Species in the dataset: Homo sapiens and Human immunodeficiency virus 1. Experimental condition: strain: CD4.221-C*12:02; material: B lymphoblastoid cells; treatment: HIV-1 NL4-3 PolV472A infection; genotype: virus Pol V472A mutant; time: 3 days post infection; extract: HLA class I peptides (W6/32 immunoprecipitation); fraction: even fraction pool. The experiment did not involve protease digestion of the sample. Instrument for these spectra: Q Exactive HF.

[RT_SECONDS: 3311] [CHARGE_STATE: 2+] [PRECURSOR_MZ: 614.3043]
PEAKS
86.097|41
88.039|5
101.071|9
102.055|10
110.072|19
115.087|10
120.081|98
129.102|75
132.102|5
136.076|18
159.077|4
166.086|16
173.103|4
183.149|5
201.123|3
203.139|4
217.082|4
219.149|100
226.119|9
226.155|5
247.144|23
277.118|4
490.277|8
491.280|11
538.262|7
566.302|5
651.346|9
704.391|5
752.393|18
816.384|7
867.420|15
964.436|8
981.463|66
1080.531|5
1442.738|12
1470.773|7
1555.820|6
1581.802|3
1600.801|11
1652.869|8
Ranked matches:
#1 FVNDTLRSEF, 99%
Calculated mass: 1226.5932 Da
Precursor error: +0.7 ppm
Explained intensity: 63%
Backbone bonds with an ion: 7 of 9
Protein: Spliceosome-associated protein CWC15 homolog (CWC15, Q9P013)
Location: 210-219
Measured neutral mass: 1226.594 Da
Residues whose order the peaks leave open: R7-E9
Matched peaks:
- 166.09: y1 +F
- 538.26: y4 +RSE
- 651.35: y5 +L
- 752.39: y6 +T
- 867.42: y7 +D
- 981.46: y8 +N
- 1080.53: y9 +V
- 247.14: b2 +FV
- 277.12: y2-H2O
- 964.44: y8-NH3
- 219.15: a2
- 217.08: int(DT)
- 86.10: immonium L/I
- 88.04: immonium D
- 102.06: immonium E
- 120.08: immonium F